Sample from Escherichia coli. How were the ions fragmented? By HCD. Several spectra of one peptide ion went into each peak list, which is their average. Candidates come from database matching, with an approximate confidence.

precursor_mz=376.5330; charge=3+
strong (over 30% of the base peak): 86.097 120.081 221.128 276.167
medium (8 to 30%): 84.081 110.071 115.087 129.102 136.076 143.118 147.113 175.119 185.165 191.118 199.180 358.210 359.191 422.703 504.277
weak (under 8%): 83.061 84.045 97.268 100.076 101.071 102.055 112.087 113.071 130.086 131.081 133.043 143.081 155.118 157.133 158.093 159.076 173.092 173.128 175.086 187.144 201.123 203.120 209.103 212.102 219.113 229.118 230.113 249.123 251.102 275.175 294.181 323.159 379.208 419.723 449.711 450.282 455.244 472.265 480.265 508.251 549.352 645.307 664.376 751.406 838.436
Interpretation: FAASSDVFKR
ID confidence: 99%
Modified residues: none | Chemical formula: C51H78N14O15 | Monoisotopic mass: 1126.5771 Da | Backbone bonds with an ion: 7 of 9 | Source protein: Glycogen debranching enzyme (glgX, P15067) | Location: 418-427 | Organism: Escherichia coli
Fragment ions: imm F at 120.081 | y1 at 175.119 | a2 at 191.118 | imm K-17 at 84.081 | y3 at 450.282 | y4 at 549.352 | y7^2 at 419.723 | b2 at 219.113 | y6 at 751.406 | y5 at 664.376 | int(AAS-18) at 212.102 | y7 at 838.436 | y8^2 at 455.244 | int(AAS) at 230.113 | y1-17 at 158.093 | imm R-17 at 112.087 | y4^2 at 275.175